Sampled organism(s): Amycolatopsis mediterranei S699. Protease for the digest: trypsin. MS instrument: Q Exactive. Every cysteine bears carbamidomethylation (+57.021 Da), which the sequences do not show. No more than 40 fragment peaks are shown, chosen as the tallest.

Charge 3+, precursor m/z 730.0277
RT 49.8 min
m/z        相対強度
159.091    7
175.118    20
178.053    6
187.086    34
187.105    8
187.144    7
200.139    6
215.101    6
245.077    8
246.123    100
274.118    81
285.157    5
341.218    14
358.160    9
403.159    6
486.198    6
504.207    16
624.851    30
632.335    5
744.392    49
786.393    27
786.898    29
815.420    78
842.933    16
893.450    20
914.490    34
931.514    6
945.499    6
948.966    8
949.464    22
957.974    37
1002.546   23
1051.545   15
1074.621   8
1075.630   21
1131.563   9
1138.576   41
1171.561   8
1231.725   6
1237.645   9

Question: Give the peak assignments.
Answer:
175.118 → y1
744.392 → y6
815.420 → y7
914.490 → y8
1051.545 → y9
1138.576 → y10
1237.645 → y11
786.393 → y14 2+
842.933 → y15 2+
893.450 → y16 2+
957.974 → y17 2+
274.118 → b2
403.159 → b3
504.207 → b4
948.966 → y17-H2O 2+
949.464 → y17-NH3 2+
486.198 → b4-H2O
246.123 → a2
187.105 → internal-VS
285.157 → internal-ING
159.091 → W immonium
786.898 → y14 2+ 13C

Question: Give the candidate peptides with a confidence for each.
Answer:
1) SWETINGYVSHVAPELTER - 0.99

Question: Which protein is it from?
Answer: Ribonuclease E (RAM_34405, A0A9R0UBS5), residues 591 to 609.

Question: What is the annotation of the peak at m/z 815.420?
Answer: The ion y7 gives the peak at m/z 815.420; it corresponds to the last 7 residues (APELTER), charge 1+.